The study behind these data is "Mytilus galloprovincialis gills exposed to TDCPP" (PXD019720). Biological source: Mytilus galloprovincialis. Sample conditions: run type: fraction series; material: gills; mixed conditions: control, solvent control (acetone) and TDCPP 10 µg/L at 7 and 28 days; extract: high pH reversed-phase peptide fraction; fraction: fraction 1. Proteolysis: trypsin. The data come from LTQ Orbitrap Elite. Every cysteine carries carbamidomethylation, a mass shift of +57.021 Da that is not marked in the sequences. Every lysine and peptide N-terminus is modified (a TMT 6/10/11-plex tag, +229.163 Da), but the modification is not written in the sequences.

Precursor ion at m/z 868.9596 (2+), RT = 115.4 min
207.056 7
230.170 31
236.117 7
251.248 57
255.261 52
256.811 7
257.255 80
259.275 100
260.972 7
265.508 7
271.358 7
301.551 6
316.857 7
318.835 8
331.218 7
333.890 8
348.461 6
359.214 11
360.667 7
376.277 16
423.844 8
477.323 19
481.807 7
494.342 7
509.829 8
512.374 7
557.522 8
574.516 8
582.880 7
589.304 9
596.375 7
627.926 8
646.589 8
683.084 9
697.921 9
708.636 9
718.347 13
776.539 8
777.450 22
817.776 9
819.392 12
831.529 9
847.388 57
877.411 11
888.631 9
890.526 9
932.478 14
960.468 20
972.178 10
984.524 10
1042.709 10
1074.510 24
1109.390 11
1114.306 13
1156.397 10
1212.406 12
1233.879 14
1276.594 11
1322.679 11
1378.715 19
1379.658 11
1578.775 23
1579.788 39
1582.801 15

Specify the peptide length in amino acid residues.
10 residues.

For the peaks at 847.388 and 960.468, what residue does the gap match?
Gap 113.080: leucine or isoleucine (L/I), residue mass 113.084.

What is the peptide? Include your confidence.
{"ETEEEINWTK": "secure, 99%"}

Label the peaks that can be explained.
376.28 (y_1) | 477.32 (y_2) | 777.45 (y_4) | 890.53 (y_5) | 1378.72 (y_9) | 359.21 (b_1) | 589.30 (b_3) | 718.35 (b_4) | 847.39 (b_5) | 960.47 (b_6) | 1074.51 (b_7) | 331.22 (a_1) | 819.39 (a_5) | 932.48 (a_6) | 230.17 (whole tag)

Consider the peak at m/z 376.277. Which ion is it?
The peak at m/z 376.277 belongs to y_1, i.e. the last residue (K), charge 1+.

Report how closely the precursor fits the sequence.
+0.7 ppm, based on a calculated m/z of 868.9590.

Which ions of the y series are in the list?
y1, y2, y4, y5 and y9.

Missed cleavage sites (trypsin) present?
No, none.